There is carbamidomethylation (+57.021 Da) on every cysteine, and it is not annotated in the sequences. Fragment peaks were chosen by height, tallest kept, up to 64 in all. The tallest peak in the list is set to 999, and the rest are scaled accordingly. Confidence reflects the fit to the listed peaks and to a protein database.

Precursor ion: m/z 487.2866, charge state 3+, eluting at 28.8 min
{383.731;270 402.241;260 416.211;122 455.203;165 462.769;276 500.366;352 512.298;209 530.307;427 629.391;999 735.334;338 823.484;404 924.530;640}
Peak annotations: y6^2+ = 383.731; y8^2+ = 462.769; y9^2+ = 512.298; y5 = 629.391; y7 = 823.484; y8 = 924.530
Assignment: HVSLVTGHEIVIR, high, 90%
PTMs: none
Elemental formula: C65H110N20O18
Precursor error: +5.0 ppm
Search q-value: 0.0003
Neutral mass: 1458.838 Da
Order not shown by the fragments: H1-L4, E9-R13

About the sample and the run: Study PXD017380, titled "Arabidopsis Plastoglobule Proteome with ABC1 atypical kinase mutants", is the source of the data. This sample is of Arabidopsis thaliana origin. Experimental condition: strain: Col-0; time: 2.5 weeks growth; medium: soil, 16 hour photoperiod. The digesting enzyme was trypsin. The peptides were measured on Q Exactive.